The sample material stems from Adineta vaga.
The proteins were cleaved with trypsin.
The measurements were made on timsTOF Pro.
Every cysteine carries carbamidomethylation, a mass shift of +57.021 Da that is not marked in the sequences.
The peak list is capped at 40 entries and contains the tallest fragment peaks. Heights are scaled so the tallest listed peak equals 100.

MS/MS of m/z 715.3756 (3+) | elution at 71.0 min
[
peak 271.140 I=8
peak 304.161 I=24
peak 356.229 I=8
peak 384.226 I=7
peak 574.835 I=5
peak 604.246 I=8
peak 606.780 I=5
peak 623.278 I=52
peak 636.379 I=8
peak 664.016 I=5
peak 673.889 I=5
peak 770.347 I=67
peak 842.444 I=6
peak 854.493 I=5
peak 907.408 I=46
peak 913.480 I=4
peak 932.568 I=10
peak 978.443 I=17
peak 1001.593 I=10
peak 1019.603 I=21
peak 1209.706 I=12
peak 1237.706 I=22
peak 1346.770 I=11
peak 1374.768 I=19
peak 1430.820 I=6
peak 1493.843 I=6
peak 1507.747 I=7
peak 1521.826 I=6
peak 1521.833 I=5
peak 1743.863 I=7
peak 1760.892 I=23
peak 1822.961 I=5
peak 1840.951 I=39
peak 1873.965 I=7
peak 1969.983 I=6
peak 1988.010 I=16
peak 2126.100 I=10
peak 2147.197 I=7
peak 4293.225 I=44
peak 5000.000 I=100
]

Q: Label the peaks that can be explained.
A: b3 (271.140) | y2 (304.161) | a4 (356.229) | b4 (384.226) | b11-H2O++ (574.835) | y10++ (606.780) | y5 (623.278) | PRPVVS internal (636.379) | y6 (770.347) | y7 (907.408) | b9 (932.568) | y8 (978.443) | b10-H2O (1001.593) | b10 (1019.603) | a12 (1209.706) | b12 (1237.706) | a13 (1346.770) | b13 (1374.768) | a14 (1493.843) | y13 (1507.747) | b14 (1521.833) | y15-NH3 (1743.863) | y15 (1760.892) | b17-H2O (1822.961) | b17 (1840.951) | y16 (1873.965) | b18 (1969.983) | y17 (1988.010)

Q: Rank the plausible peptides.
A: GVNIPRPVVSFAHFGFDER
Probability: 0.99

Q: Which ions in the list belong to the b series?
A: b3, b4, b9, b10, b12, b13, b14, b17 and b18.

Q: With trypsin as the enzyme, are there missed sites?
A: No, none.

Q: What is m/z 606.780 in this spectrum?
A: Assignment for m/z 606.780: y10++, i.e. the last 10 residues (SFAHFGFDER), charge 2+.